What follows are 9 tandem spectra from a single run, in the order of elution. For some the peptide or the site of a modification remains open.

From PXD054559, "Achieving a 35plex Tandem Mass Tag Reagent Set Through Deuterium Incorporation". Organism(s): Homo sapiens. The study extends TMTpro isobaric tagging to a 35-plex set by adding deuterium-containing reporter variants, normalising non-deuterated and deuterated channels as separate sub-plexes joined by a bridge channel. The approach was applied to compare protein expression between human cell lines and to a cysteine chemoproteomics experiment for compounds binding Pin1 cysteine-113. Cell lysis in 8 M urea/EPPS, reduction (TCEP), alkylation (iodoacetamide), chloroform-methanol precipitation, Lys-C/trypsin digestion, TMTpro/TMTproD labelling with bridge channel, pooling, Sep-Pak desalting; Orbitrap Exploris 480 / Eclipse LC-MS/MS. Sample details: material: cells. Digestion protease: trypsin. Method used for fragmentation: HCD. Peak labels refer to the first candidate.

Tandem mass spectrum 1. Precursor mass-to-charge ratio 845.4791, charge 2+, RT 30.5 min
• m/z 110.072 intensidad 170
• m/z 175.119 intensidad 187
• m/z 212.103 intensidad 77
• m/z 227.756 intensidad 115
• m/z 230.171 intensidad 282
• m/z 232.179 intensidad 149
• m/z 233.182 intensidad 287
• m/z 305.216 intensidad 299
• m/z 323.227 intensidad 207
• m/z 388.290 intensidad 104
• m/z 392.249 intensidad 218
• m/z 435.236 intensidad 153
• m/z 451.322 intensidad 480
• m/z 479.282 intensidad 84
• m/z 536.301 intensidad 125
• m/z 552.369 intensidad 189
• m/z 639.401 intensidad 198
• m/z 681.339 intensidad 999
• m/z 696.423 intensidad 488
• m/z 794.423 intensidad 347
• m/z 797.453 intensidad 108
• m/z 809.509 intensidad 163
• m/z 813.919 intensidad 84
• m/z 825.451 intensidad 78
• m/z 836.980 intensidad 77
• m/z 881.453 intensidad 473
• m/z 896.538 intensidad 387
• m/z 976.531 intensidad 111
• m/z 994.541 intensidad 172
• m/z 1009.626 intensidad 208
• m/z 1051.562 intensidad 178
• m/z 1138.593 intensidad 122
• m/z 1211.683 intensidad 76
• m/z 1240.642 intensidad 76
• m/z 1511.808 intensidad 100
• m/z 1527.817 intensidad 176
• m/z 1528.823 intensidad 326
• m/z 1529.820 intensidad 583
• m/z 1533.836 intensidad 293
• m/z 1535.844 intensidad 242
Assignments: y1 +K[TMTpro] at 451.322 | y2 +T at 552.369 | y3 +S at 639.401 | y4 +G at 696.423 | y5 +L at 809.509 | y6 +S at 896.538 | y7 +I at 1009.626 | y9 +SD at 1211.683 | b1 +[TMTpro]-S at 392.249 | b2 +S at 479.282 | b4 +SD at 681.339 | b5 +I at 794.423 | b6 +S at 881.453 | b7 +L at 994.541 | b8 +G at 1051.562 | b9 +S at 1138.593 | b7-H2O at 976.531 | intact tag at 305.216
Likeliest peptide: [TMTpro]-SSSDISLGSTK[TMTpro]
Conf.: 0.99
Error: -0.3 ppm | Intensity explained: 56% | Observed mass: 1688.944 Da

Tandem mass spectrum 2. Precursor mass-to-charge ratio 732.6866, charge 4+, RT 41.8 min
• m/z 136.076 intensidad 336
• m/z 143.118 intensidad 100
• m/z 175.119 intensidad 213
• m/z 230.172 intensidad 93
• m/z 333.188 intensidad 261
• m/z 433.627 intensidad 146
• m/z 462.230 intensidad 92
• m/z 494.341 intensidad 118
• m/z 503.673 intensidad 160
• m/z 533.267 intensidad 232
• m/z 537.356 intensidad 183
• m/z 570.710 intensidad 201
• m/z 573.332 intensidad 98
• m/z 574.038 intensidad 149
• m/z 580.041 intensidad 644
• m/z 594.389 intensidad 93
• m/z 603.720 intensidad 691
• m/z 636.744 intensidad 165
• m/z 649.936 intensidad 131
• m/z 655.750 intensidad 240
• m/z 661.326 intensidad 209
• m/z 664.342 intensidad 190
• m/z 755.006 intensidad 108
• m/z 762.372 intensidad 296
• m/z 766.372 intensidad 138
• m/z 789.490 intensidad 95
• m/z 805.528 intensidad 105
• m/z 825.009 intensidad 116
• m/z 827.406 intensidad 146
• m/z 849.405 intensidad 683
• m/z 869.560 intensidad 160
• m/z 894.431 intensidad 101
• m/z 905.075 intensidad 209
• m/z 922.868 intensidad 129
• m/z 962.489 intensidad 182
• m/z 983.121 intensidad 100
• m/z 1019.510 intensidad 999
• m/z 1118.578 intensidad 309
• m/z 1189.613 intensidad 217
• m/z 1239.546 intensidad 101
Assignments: y1 +R at 175.119 | y3 +GT at 333.188 | y4 +E at 462.230 | y5 +A at 533.267 | y6 +Q at 661.326 | y7 +T at 762.372 | y8 +S at 849.405 | y9 +L at 962.489 | y10 +G at 1019.510 | y11 +V at 1118.578 | y12 +A at 1189.613 | b3++ +[TMTpro]-K[TMTpro]K[TMTpro]E at 649.936 | b3+++ at 433.627 | b5++ +PL at 755.006 | b5+++ at 503.673 | b6++ +T at 805.528 | b6+++ at 537.356 | b7++ +Q at 869.560 | b7+++ at 580.041 | b8++ +A at 905.075 | b8+++ at 603.720 | b9+++ +V at 636.744 | b10++ +G at 983.121 | b10+++ at 655.750
Likeliest peptide: [TMTpro]-K[TMTpro]K[TMTpro]EPLTQAVGLSTQAEGTR at M+1
Conf.: 0.99
Intensity explained: 75% | Observed mass: 2926.717 Da (M+1 peak)

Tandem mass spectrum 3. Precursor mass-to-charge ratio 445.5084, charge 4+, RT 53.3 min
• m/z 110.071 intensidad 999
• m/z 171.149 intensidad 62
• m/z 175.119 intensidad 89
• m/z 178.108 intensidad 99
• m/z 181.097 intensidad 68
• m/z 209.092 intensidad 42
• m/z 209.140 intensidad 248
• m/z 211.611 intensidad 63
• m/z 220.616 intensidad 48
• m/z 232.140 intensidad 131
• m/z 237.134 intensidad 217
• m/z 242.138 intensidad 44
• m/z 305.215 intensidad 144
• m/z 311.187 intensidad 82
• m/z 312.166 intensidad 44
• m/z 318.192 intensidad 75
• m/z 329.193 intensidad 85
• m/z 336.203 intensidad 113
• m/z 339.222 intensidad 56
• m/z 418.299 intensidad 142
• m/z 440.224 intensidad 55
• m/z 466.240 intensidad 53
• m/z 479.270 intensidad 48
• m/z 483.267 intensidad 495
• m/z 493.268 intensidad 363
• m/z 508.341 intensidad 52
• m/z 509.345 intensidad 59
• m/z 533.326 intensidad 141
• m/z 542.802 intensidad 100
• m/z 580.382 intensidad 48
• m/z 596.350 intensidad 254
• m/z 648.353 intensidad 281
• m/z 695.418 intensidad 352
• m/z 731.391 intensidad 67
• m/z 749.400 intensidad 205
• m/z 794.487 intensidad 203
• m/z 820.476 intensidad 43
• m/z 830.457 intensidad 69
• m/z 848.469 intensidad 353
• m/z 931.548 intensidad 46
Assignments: y1 +R at 175.119 | y2 +G at 232.140 | y3 +P at 329.193 | y5 +AT[Dehydrated] at 483.267 | y5++ at 242.138 | y6 +I at 596.350 | y7 +V at 695.418 | y8 +V at 794.487 | y9 +H at 931.548 | y9+++ at 311.187 | b1 +[TMTpro]-L at 418.299 | b2 +D at 533.326 | b3 +D at 648.353 | b4 +T at 749.400 | b5 +V at 848.469 | b6++ +H at 493.268 | b7++ +V at 542.802 | y3-NH3 at 312.166 | y5-NH3 at 466.240 | b4-H2O at 731.391 | b5-H2O at 830.457 | a5 at 820.476 | internal T[Dehydrated]P at 181.097 | internal VH-CO at 209.140 | internal VH at 237.134 | internal VHV at 336.203 | immonium H at 110.071 | intact tag at 305.215
Likeliest peptide: [TMTpro]-LDDTVHVVIAT[Dehydrated]PGR
Conf.: 0.90
Error: +1.9 ppm | Intensity explained: 88% | Observed mass: 1778.004 Da

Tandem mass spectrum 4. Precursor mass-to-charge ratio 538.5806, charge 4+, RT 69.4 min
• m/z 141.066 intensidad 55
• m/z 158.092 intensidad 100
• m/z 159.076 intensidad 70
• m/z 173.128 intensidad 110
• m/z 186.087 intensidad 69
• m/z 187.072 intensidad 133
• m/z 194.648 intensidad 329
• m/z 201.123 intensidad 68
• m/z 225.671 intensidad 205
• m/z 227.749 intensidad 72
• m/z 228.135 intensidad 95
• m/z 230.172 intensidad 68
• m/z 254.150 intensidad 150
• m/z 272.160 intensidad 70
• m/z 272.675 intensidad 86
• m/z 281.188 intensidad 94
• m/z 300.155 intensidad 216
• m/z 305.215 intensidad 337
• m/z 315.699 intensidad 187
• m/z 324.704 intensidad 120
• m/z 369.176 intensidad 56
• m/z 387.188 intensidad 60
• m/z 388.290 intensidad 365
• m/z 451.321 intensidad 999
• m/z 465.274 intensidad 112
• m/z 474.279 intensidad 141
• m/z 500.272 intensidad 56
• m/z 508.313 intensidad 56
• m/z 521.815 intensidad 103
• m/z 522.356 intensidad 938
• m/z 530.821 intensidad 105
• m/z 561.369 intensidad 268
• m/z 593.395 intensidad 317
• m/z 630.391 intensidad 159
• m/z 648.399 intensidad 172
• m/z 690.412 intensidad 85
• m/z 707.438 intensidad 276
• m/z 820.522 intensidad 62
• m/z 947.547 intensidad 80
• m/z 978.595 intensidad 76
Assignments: y1 +K[TMTpro] at 451.321 | y2 +A at 522.356 | y3 +A at 593.395 | y4 +N at 707.438 | y5 +L at 820.522 | y7 +GT at 978.595 | b2 +K[TMTpro]Q at 561.369 | b2++ at 281.188 | b3 +S at 648.399 | b3++ at 324.704 | b6 +LGE at 947.547 | b6++ at 474.279 | b7++ +L at 530.821 | y4-NH3 at 690.412 | b2-NH3++ at 272.675 | b3-H2O at 630.391 | b3-H2O++ at 315.699 | b6-H2O++ at 465.274 | b7-H2O++ at 521.815 | internal GT-H2O at 141.066 | internal NA-CO at 158.092 | internal GT at 159.076 | internal SL-CO at 173.128 | internal NA at 186.087 | internal GE at 187.072 | internal SL at 201.123 | internal LN at 228.135 | internal IGT-H2O at 254.150 | internal IGT at 272.160 | internal LGE at 300.155 | internal SLGE at 387.188 | intact tag at 305.215
Likeliest peptide: K[TMTpro]QSLGELIGTLNAAK[TMTpro]
Conf.: 0.70
Not ruled out: [TMTpro]-KQSLGELIGTLNAAK[TMTpro], probability 0.25
Observed mass: 2150.293 Da

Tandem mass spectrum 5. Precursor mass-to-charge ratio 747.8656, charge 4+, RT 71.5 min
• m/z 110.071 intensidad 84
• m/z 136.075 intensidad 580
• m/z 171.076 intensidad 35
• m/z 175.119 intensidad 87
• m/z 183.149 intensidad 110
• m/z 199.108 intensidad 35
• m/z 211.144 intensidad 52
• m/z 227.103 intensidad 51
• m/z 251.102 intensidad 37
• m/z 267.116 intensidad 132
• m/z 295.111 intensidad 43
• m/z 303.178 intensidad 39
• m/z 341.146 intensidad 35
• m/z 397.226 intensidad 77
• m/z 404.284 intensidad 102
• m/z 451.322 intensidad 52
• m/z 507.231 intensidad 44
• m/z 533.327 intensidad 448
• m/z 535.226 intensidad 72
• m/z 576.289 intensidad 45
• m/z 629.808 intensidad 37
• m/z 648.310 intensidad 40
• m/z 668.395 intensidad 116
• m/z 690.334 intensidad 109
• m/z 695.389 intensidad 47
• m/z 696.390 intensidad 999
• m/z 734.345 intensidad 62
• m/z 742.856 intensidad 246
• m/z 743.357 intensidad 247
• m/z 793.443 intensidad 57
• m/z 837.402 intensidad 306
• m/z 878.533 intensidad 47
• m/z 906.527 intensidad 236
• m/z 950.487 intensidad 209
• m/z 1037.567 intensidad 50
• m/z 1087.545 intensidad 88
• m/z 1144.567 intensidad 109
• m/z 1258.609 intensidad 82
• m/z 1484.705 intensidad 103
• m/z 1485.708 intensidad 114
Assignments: y1 +R at 175.119 | y2 +Q at 303.178 | y4 +C[Carbamidomethyl]I at 576.289 | y5 +N at 690.334 | y6 +F at 837.402 | y7 +I at 950.487 | y8 +H at 1087.545 | y9 +G at 1144.567 | y10 +N at 1258.609 | y10++ at 629.808 | y12 +PE at 1484.705 | y12++ at 742.856 | b1 +[TMTpro]-V at 404.284 | b2 +E at 533.327 | b3 +Y at 696.390 | b4 +P at 793.443 | b5 +I at 906.527 | b6 +M at 1037.567 | y12-NH3++ at 734.345 | a3 at 668.395 | a5 at 878.533 | parent-NH3++++ at 743.357 | internal PI-CO at 183.149 | internal PE-CO at 199.108 | internal PI at 211.144 | internal PE at 227.103 | internal YS at 251.102 | internal MY-CO at 267.116 | internal MY at 295.111 | internal PEN at 341.146 | internal PENGH at 535.226 | internal PENGHI at 648.310 | immonium H at 110.071 | immonium Y at 136.075 | y12 M+1 at 1485.708
Likeliest peptide: [TMTpro]-VEYPIMYSTDPENGHIFNC[Carbamidomethyl]IQR at M+1
Conf.: 0.99
Intensity explained: 95% | Observed mass: 2987.433 Da (M+1 peak)

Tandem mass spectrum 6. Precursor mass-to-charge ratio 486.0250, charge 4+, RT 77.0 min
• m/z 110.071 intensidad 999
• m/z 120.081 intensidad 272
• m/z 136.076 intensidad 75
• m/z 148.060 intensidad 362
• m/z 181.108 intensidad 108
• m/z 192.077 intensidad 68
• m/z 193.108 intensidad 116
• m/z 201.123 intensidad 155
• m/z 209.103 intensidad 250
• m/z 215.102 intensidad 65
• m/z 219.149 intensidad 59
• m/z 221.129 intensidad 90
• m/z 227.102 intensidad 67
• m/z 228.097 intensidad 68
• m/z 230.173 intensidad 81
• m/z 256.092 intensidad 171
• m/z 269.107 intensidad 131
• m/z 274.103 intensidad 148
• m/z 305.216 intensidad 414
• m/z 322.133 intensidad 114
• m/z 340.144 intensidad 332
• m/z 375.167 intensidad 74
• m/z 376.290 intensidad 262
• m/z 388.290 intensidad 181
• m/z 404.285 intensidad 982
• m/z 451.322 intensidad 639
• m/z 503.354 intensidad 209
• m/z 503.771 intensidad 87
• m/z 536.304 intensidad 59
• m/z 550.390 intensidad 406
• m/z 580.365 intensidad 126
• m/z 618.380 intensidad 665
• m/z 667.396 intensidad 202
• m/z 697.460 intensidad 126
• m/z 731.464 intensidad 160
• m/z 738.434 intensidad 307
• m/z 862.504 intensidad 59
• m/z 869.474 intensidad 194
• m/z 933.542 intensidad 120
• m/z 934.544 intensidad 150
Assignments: y1 +E at 148.060 | y2 +K[TMTpro] at 580.365 | y3 +S at 667.396 | y4 +A at 738.434 | y5 +M at 869.474 | y6++ +H at 503.771 | b1 +[TMTpro]-V at 404.285 | b2 +V at 503.354 | b3 +D at 618.380 | b4 +L at 731.464 | b5 +M at 862.504 | b6 +A at 933.542 | a1 at 376.290 | internal AH-CO at 181.108 | internal AH at 209.103 | internal VD at 215.102 | internal HM at 269.107 | internal MAH at 340.144 | immonium H at 110.071 | intact tag at 305.216 | b6 M+1 at 934.544
Likeliest peptide: [TMTpro]-VVDLMAHMASK[TMTpro]E at M+2
Conf.: 0.99
Intensity explained: 68% | Observed mass: 1940.071 Da (M+2 peak)

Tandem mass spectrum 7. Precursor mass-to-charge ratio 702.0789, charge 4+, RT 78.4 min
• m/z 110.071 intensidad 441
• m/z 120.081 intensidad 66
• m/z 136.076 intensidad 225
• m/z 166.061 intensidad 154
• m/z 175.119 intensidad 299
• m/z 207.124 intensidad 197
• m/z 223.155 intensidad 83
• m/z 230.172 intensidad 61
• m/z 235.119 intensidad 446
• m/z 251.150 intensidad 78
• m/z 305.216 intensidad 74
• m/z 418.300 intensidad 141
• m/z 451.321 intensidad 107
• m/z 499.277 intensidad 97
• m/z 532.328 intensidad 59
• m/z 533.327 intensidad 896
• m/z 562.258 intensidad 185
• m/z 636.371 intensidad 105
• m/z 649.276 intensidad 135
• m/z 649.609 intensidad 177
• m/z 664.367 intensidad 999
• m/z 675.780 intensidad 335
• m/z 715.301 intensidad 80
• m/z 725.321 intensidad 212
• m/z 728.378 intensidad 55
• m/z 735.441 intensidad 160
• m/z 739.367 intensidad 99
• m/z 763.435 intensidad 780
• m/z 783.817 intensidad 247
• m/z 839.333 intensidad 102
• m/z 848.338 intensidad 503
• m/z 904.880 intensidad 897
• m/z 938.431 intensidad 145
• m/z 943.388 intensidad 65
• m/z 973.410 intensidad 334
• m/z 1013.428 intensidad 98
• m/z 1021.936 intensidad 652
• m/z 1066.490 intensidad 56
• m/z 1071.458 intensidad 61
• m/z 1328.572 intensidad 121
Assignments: y1 +R at 175.119 | y6 at 562.258 | y7 +Y at 725.321 | y10 +GGV at 938.431 | y11 +Q at 1066.490 | y13 +MM at 1328.572 | y15++ +TD[Cation:Na] at 783.817 | y16++ +E at 848.338 | y17++ +L at 904.880 | y18++ +H at 973.410 | y18+++ at 649.276 | y19++ +P at 1021.936 | b1 +[TMTpro]-L at 418.300 | b2 +D at 533.327 | b3 +M at 664.367 | b4 +V at 763.435 | b6++ +PH at 499.277 | b10++ at 739.367 | y16-H2O++ at 839.333 | y19-NH3++ at 1013.428 | a3 at 636.371 | a4 at 735.441 | internal PH-CO at 207.124 | internal HL-CO at 223.155 | internal PH at 235.119 | internal HL at 251.150 | internal PHLETD[Cation:Na] at 715.301 | immonium H at 110.071 | immonium Y at 136.076 | intact tag at 305.216 | y18+++ M+1 at 649.609
Likeliest peptide: [TMTpro]-LDMVPHLETDMMQGGVYGSGGER plus a sodium ion in place of a proton (+21.982 Da), site not determined
Conf.: 0.90
Observed mass: 2804.286 Da

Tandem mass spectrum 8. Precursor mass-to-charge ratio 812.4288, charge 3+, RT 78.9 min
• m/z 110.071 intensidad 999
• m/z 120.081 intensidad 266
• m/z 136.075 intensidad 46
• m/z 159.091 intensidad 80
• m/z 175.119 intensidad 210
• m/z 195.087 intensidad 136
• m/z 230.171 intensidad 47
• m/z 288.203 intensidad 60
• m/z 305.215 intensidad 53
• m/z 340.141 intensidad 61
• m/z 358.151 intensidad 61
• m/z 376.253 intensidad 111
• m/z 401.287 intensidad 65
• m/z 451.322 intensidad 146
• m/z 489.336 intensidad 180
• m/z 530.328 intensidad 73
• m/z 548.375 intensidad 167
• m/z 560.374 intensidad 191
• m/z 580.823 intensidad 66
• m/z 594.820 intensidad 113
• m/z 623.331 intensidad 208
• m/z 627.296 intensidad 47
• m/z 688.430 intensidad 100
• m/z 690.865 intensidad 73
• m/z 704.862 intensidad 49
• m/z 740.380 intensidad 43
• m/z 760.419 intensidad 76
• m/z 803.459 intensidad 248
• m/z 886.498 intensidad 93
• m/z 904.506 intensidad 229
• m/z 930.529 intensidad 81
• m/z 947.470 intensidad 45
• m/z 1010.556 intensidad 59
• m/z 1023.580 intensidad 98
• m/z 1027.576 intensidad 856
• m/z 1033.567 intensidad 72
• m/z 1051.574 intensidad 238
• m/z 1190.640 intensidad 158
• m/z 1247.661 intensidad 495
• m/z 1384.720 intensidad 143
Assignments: y1 +R at 175.119 | y2 +L at 288.203 | y3 +L at 401.287 | y4 +E at 530.328 | y6 +TE at 760.419 | y8 +GI at 930.529 | y9 +P at 1027.576 | y10 +Y at 1190.640 | y11 +G at 1247.661 | y12 +H at 1384.720 | b1 +[TMTpro]-A at 376.253 | b2 +L at 489.336 | b3 +A at 560.374 | b4 +Q at 688.430 | b5 +D at 803.459 | b6 +T at 904.506 | b7 +F at 1051.574 | b8++ +H at 594.820 | b9++ +G at 623.331 | b10++ +Y at 704.862 | y9-NH3 at 1010.556 | b6-H2O at 886.498 | b7-H2O at 1033.567 | a7 at 1023.580 | internal HG at 195.087 | internal HGY at 358.151 | internal PGITEE at 627.296 | immonium H at 110.071 | immonium F at 120.081 | immonium Y at 136.075 | intact tag at 305.215
Likeliest peptide: [TMTpro]-ALAQDTFHGYPGITEELLR
Conf.: 0.90
Error: -7.0 ppm | Intensity explained: 89% | Observed mass: 2434.265 Da

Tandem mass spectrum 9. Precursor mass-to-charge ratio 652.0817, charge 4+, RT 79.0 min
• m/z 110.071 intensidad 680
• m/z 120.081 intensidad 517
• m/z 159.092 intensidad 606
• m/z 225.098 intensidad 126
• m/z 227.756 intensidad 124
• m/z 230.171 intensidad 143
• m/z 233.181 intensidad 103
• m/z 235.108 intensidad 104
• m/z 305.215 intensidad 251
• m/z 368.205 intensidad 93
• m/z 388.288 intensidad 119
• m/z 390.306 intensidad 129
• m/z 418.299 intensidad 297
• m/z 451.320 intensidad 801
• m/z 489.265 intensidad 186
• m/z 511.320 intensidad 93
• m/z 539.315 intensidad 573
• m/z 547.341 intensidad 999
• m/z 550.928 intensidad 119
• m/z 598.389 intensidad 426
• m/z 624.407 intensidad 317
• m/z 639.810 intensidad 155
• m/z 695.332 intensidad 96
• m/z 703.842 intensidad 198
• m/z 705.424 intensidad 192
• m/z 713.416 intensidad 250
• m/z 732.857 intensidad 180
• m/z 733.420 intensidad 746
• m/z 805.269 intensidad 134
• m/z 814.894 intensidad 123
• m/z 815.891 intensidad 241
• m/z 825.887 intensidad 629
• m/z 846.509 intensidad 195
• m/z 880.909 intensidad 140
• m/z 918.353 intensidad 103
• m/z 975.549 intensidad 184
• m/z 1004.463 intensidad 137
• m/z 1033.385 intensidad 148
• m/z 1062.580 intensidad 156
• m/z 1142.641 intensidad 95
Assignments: y1 +K[TMTpro] at 451.320 | y2 +F at 598.389 | y3 +D at 713.416 | y8++ at 639.810 | y9++ +Q at 703.842 | y11++ +SH at 815.891 | b1 +[TMTpro]-I at 418.299 | b2 +E at 547.341 | b3 +W at 733.420 | b4 +L at 846.509 | b5 +E at 975.549 | b6 +S at 1062.580 | b9++ +HQD[Cation:Na] at 732.857 | b11++ +AD at 825.887 | b14++ +IED at 1004.463 | y9-NH3++ at 695.332 | a1 at 390.306 | a3 at 705.424 | internal SH at 225.098 | immonium H at 110.071 | immonium F at 120.081 | immonium W at 159.092 | intact tag at 305.215
Likeliest peptide: [TMTpro]-IEWLESHQDADIEDFK[TMTpro] and a sodium ion in place of a proton (+21.982 Da), position not fixed by the fragments
Conf.: 0.90
Observed mass: 2604.298 Da